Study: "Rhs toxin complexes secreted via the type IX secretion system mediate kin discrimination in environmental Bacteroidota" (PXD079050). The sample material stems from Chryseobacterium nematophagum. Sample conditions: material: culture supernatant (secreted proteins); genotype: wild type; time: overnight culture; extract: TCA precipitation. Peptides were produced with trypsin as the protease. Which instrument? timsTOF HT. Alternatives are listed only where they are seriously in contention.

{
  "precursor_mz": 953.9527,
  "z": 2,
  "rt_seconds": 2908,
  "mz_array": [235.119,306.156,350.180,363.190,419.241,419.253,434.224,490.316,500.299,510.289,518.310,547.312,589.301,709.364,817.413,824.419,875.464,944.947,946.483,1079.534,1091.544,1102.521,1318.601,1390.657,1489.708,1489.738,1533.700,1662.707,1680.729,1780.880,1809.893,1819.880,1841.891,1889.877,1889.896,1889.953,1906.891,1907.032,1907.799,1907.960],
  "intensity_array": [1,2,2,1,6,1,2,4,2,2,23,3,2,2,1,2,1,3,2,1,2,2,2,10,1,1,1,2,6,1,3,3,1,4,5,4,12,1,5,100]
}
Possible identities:
  LLM[Oxidation]TNSEFMNYLASEK, probability 90%
Calculated mass: 1905.8852 Da | Error: +2.9 ppm | Matched intensity: 17% | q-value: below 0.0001 | Residues the ladder does not order: T4-N5, S6-E7, F8-M9, N10-Y11, S14-K16
Interpreted peaks: 363.190 (y3); 434.224 (y4); 547.312 (y5); 589.301 (b5); 824.419 (y7); 944.947 (prec-18^2+); 1102.521 (y9); 1318.601 (y11); 1533.700 (y13); 1662.707 (y14-18); 1680.729 (y14); 1906.891 (prec)